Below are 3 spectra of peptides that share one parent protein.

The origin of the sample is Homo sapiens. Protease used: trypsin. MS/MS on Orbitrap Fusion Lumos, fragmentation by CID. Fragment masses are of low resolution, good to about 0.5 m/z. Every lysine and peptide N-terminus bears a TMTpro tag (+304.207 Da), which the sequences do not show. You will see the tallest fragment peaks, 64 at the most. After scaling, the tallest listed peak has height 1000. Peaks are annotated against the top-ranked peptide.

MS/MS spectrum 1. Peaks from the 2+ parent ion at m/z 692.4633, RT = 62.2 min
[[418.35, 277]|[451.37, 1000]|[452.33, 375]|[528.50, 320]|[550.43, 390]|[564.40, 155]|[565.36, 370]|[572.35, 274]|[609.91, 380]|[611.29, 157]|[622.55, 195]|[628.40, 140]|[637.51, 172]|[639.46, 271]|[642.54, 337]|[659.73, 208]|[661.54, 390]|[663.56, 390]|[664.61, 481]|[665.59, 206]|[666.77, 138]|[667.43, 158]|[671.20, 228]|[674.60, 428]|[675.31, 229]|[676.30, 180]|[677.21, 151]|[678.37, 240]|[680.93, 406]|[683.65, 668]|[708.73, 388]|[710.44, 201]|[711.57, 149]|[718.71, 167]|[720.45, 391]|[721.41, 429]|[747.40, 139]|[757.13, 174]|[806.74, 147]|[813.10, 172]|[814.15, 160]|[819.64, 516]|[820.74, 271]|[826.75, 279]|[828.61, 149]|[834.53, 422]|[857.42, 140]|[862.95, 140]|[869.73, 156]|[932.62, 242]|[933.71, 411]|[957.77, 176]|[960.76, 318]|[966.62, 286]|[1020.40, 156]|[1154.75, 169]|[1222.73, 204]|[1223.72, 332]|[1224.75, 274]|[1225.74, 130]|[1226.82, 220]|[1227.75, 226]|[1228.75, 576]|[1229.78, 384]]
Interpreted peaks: y1 +K = 451.37, y2 +V = 550.43, y3 +L = 663.56, y4 +G = 720.45, y5 +V = 819.64, y6 +F = 966.62, b1 +I = 418.35, b2 +F = 565.36, b3 +V = 664.61, b4 +G = 721.41, b5 +L = 834.53, b6 +V = 933.71, prec-H2O++ = 683.65, y1 M+1 = 452.33, b3 M+1 = 665.59, y5 M+1 = 820.74
Best match: IFVGLVK
Confidence: 95%

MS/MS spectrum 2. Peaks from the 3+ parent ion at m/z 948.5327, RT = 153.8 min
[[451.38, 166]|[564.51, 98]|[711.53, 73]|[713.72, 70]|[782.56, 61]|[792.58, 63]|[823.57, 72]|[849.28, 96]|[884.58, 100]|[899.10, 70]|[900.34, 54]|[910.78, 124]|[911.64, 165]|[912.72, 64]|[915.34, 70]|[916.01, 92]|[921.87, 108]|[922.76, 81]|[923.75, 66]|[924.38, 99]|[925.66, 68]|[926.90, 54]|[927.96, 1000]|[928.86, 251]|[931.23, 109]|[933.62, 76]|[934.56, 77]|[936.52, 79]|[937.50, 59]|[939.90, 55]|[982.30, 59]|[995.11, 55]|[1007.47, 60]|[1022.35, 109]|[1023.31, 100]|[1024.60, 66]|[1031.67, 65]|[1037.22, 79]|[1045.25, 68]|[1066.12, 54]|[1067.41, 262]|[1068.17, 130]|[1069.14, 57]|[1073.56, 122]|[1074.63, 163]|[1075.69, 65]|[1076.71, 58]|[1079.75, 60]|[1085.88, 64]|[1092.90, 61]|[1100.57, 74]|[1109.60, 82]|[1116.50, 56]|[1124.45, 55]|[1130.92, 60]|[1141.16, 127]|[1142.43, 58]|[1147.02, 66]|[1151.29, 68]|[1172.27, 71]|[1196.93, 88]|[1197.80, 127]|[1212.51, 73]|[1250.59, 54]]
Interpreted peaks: y1 +K = 451.38, y2 +L = 564.51, y3 +F = 711.53, b5 = 911.64, b6 +I = 1024.60, b16++ = 1067.41, y5 or y13++ = 910.78, b5 M+1 = 912.72
Best match: NYISEIQDSPQQLLQAFLK
Confidence: 99%

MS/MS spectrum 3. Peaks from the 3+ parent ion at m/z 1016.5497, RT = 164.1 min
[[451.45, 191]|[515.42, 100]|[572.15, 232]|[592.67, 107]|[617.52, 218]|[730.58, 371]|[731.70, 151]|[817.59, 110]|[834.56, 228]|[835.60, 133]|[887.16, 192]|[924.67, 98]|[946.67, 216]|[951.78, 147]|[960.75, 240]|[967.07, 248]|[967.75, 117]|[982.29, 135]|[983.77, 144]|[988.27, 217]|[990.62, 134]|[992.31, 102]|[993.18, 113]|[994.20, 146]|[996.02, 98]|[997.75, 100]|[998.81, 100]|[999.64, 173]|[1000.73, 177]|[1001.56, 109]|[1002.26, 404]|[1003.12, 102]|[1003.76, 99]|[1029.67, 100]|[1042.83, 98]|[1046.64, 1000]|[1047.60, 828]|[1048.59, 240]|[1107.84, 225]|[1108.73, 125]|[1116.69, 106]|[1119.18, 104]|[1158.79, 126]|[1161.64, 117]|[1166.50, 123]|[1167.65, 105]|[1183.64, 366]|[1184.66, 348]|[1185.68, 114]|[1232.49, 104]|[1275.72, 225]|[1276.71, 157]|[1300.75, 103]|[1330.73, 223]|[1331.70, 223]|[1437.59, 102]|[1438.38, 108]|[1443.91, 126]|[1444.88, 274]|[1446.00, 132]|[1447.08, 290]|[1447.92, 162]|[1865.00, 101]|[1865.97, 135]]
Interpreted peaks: y7 = 834.56, y9 +PD = 1046.64, y10 +H = 1183.64, y10++ = 592.67, y11 +F = 1330.73, y12 +L = 1443.91, y15++ +LSE = 887.16, b3 +QAL = 617.52, b4 +L = 730.58, b5 +S = 817.59, b6 +E = 946.67, b9 +TLD = 1275.72, b14 = 1865.00, b17++ +HPD = 1107.84, b23++ = 1437.59, b7-H2O or y9-NH3 = 1029.67, b4 M+1 = 731.70, y7 M+1 = 835.60, b9 M+1 = 1276.71, y11 M+1 = 1331.70, b14 M+1 = 1865.97
Best match: QALLSETLDLSELFHPDTFLNALR
Confidence: 99%

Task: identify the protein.
Cytoplasmic dynein 2 heavy chain 1 (DYNC2H1, Q8NCM8).